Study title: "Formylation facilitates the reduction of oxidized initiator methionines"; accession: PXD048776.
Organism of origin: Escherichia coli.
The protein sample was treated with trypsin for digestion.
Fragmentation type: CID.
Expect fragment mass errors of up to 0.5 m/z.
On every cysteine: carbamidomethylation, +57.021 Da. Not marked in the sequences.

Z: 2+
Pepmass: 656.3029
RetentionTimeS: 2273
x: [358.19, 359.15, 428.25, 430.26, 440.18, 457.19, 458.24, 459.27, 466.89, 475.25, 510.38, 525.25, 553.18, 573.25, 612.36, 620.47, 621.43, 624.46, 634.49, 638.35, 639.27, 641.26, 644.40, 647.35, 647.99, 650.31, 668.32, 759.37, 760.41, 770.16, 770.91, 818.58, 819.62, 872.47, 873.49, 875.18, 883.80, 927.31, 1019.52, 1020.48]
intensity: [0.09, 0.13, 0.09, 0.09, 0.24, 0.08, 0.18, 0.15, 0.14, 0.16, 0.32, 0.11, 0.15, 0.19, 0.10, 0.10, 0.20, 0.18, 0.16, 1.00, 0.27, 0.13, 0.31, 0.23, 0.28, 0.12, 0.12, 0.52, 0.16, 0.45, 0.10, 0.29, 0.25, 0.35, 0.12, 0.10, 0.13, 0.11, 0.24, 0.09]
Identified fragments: [(440.18, "b3"), (459.27, "y4"), (510.38, "y9 2+"), (525.25, "a4"), (553.18, "b4"), (573.25, "y5"), (644.40, "y6"), (647.35, "precursor-H2O 2+"), (650.31, "b5-H2O"), (668.32, "b5"), (759.37, "y7"), (760.41, "y7 13C"), (872.47, "y8"), (873.49, "y8 13C"), (1019.52, "y9"), (1020.48, "y9 13C")]
Sequences that fit:
* YEM[+15.9949]IDANGNLR - almost certain
Formula: C54H86N16O20S
Theoretical neutral mass: 1310.5925 Da
Error: -1.0 ppm
Share of listed intensity explained: 42%
Bond coverage: 6 of 10
Protein match: 1,4-alpha-glucan branching enzyme GlgB (glgB, Q8X6X6)
Location: 190-200
Neutral mass: 1310.591 Da
Residues whose order the peaks leave open: Y1-E2, G8-R11